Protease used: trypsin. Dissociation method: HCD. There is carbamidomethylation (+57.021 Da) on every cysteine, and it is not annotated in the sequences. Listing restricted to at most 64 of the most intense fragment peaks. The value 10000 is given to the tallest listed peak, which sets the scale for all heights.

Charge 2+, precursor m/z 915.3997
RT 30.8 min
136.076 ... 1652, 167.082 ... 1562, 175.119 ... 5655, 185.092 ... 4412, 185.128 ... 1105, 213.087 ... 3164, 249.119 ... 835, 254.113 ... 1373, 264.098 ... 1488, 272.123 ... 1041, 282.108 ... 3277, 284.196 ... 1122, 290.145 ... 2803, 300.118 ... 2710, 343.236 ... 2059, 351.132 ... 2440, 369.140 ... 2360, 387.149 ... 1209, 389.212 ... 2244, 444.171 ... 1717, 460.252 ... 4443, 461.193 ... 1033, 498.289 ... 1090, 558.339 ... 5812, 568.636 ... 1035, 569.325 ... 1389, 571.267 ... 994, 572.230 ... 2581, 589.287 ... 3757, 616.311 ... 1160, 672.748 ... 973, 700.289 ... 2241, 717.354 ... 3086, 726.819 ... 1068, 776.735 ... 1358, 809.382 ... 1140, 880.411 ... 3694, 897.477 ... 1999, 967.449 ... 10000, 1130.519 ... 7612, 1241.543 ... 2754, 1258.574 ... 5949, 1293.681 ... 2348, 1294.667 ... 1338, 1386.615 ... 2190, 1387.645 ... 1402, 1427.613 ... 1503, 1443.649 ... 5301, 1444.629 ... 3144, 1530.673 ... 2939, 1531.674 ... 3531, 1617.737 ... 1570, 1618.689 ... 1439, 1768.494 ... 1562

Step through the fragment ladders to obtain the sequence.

In neutral form, the 2+ precursor at m/z 915.3997 has a mass of 1828.785 Da.

The y series is read from the C-terminus and starts from water plus a proton (19.018):
y1 175.119: +156.101 = R
y2 290.145: +115.026 = D
y3 389.212: +99.067 = V
y4 460.252: +71.040 = A
y5 589.287: +129.035 = E
y6 717.354: +128.067 = Q
y7 880.411: +163.057 = Y
y8 967.449: +87.038 = S
y9 1130.519: +163.070 = Y
y10 1258.574: +128.055 = Q
y11 1386.615: +128.041 = Q
y12 1443.649: +57.034 = G
y13 1530.673: +87.024 = S
From the last y ion to the intact peptide (MH+): 299.12 = an open gap

Starting from a proton (1.007), the b series reads from the N-terminus:
b2 213.087: +212.080 = a gap that could be D + P
b3 300.118: +87.031 = S
b4 387.149: +87.031 = S
b5 444.171: +57.022 = G
b6 572.230: +128.059 = Q
b7 700.289: +128.059 = Q

Sequence with mass gaps: <gap 212.080>SSGQQYSYQEAVDR.

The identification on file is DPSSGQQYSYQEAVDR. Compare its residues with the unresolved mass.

212.080 = DP (calculated 212.080)
Peptide mass: 1828.786 Da (calculated).

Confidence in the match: very strong
Peak assignments: 967.449 is y8, 1130.519 is y9, 1258.574 is y10, 175.119 is y1, 1443.649 is y12, 460.252 is y4, 185.092 is a2, 589.287 is y5, 880.411 is y7, 1531.674 is y13 isotope, 282.108 is b3-H2O, 213.087 is b2, 717.354 is y6, 1530.673 is y13, 290.145 is y2, 1241.543 is y10-NH3, 300.118 is b3, 572.230 is b6, 369.140 is b4-H2O, 389.212 is y3, 700.289 is b7, 1386.615 is y11, 444.171 is b5, 136.076 is imm(Y), 1617.737 is y14, 387.149 is b4, 272.123 is a3